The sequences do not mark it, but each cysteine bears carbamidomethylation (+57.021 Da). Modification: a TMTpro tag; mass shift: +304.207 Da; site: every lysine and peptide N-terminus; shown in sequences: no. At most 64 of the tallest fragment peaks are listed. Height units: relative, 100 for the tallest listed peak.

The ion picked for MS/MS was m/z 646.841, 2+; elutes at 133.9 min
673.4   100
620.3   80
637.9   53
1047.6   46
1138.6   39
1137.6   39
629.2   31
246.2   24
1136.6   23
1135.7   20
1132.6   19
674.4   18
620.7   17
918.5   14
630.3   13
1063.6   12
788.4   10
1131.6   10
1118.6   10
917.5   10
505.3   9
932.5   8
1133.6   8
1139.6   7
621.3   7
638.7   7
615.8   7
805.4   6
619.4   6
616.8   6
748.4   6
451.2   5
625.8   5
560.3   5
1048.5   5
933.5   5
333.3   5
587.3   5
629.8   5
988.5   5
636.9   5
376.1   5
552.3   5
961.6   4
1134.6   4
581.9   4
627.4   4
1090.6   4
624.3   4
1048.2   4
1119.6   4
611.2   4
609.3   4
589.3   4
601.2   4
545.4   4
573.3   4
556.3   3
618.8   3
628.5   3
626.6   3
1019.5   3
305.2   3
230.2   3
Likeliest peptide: AEDGAGLEAR (99%)
Mods: only the fixed ones
Formula: C47[13C]7H90N14[15N]2O20
From protein: Coiled-coil domain-containing protein 71L (CCDC71L, Q8N9Z2)
Position in protein: 27-36
Measured neutral mass: 1291.667 Da
Order taken from the database: G4-A5
Labelled peaks:
- 246.2: y2
- 376.1: b1
- 505.3: b2
- 545.4: y5
- 620.3: b3
- 637.9: precursor-H2O^2
- 673.4: y7
- 674.4: y7 M+1
- 748.4: b5
- 788.4: y8
- 805.4: b6
- 917.5: y9
- 918.5: b7
- 1047.6: b8
- 1090.6: a9
- 1118.6: b9
- 1119.6: b9 M+1

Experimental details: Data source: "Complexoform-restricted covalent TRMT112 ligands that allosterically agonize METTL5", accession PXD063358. Sample from Homo sapiens. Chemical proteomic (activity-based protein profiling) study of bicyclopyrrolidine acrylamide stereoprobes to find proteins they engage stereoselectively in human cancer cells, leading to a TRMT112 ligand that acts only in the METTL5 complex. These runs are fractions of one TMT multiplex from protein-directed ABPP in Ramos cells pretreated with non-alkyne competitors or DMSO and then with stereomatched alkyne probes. Experimental condition: strain: Ramos; material: cells; extract: streptavidin enrichment of probe-labelled proteins (protein-directed ABPP); method: TMT multiplex, MS3, Orbitrap; multiplexed conditions: DMSO or competitors FWG-1A, FWG-1B, FWG-2A, FWG-2B (50 µM, 3 h) followed by alkyne probes FWG-3A, FWG-3B, FWG-4A, FWG-4B (10 µM, 1 h); fraction: 02. The peptides come from proteins digested with trypsin. Fragmentation method: CID. The fragment scans are low resolution (about ±0.5 m/z).